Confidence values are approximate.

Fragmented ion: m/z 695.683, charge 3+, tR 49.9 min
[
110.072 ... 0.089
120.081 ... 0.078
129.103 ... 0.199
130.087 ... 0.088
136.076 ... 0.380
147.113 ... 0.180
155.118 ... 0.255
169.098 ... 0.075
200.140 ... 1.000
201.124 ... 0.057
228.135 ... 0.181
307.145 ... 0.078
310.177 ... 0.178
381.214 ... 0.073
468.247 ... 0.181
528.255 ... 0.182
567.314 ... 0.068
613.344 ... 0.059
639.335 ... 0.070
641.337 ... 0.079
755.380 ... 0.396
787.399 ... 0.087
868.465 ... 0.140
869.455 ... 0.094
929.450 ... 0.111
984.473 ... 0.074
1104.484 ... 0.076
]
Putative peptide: (cam)-GIAGRQDILDDSGYVSAYK, 0.70
Precursor neutral mass: 2084.027 Da
Assigned peaks:
y(1) 147.113
y(2) 310.177
y(3) 381.214
y(4) 468.247
y(5) 567.314
y(7) 787.399
y(10) 1104.484
y(17)^2 929.450
b(2) 228.135
b(7) 755.380
b(8) 868.465
y(1)-H2O 129.103
y(1)-NH3 130.087
a(2) 200.140
imm(Y) 136.076

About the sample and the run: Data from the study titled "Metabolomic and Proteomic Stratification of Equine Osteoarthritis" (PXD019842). organism=Equus caballus. The protease used was trypsin. The instrument used was Q Exactive.